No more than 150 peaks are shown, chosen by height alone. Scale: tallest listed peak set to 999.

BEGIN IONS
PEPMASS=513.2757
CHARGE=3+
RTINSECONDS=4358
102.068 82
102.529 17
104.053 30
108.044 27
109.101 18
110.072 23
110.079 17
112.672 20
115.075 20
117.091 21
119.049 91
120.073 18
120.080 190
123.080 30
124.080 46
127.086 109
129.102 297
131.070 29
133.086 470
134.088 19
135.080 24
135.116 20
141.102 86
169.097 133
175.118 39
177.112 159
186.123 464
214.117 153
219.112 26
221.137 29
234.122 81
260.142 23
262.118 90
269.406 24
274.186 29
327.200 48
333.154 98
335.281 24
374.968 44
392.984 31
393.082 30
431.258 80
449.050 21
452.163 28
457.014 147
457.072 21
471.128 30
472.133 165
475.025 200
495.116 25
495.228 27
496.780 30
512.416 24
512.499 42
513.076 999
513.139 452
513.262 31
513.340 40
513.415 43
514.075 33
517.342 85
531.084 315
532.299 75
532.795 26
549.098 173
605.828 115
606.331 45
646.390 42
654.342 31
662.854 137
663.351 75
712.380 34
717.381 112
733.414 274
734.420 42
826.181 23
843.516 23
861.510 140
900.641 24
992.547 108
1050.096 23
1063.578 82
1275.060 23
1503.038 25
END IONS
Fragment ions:
ion	m/z
y1	175.118
y4	517.342
y5	646.390
y6	733.414
y7	861.510
y7(2+)	431.258
y8	992.547
y8(2+)	496.780
y9	1063.578
y9(2+)	532.299
y10(2+)	605.828
y11(2+)	662.854
y12(2+)	712.380
b2	214.117
y7-H2O	843.516
y11-NH3(2+)	654.342
a2	186.123
internal NFA	333.154
imm M	104.053
imm F	120.080
y10(2+)+i	606.331
y11(2+)+i	663.351
y6+i	734.420
Candidate: NVNFAMKSETKLR
Conf.: very strong, 99%
Could also be: none
PTMs: none
Formula: C66H112N20O20S
Theoretical neutral mass: 1536.8082 Da
Error: -1.9 ppm
Bond coverage: 10 of 12
Source protein: A-kinase anchor protein 3 (AKAP3, O75969)
Location: 419-431
Precursor neutral mass: 1536.805 Da

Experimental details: Taxon: Homo sapiens. Experimental condition: material: ejaculated spermatozoa. Peptides were generated by digestion with trypsin. Fragmentation technique: HCD.